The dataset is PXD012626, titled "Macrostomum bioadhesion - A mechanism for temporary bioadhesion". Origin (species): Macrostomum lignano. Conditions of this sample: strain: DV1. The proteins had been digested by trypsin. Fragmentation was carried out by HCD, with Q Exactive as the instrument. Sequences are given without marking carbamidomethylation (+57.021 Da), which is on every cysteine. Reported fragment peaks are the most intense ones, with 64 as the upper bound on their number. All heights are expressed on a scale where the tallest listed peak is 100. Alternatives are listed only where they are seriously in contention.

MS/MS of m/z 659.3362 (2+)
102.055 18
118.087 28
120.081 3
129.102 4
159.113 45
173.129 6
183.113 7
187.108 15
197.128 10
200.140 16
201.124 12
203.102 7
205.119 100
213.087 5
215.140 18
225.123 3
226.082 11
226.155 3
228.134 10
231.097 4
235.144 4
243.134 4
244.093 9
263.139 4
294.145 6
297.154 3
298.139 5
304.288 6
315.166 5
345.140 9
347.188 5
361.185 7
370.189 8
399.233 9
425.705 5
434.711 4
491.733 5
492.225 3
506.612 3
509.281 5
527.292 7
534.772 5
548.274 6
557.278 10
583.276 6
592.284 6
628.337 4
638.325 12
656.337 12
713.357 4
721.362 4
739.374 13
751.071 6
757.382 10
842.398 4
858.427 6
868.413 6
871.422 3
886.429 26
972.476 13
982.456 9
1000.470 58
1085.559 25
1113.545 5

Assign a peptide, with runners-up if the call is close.
- EIRQETENISV	0.99

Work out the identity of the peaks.
m/z 102.055: a1
m/z 118.087: y1
m/z 173.129: internal-IS-CO
m/z 183.113: internal-IS-H2O
m/z 187.108: y2-H2O
m/z 200.140: internal-NI-CO
m/z 201.124: internal-IS
m/z 203.102: internal-ET-CO
m/z 205.119: y2
m/z 213.087: internal-ET-H2O
m/z 215.140: a2
m/z 225.123: b2-H2O
m/z 226.082: internal-EN-H2O
m/z 228.134: internal-NI
m/z 231.097: internal-ET
m/z 243.134: b2
m/z 244.093: internal-EN
m/z 297.154: internal-NIS-H2O
m/z 315.166: internal-NIS
m/z 345.140: internal-TEN
m/z 370.189: b6-H2O^2
m/z 399.233: b3
m/z 434.711: b7-H2O^2
m/z 491.733: b8-H2O^2
m/z 492.225: b8-NH3^2
m/z 509.281: b4-H2O
m/z 527.292: b4
m/z 548.274: b9-H2O^2
m/z 557.278: b9^2
m/z 592.284: b10-NH3^2
m/z 628.337: a5
m/z 638.325: b5-H2O
m/z 656.337: b5
m/z 739.374: b6-H2O
m/z 757.382: b6
m/z 858.427: a7
m/z 868.413: b7-H2O
m/z 886.429: b7
m/z 972.476: a8
m/z 982.456: b8-H2O
m/z 1000.470: b8
m/z 1085.559: a9
m/z 1113.545: b9

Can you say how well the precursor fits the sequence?
Calculated m/z: 659.3359; error: +0.5 ppm.

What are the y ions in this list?
y1 and y2.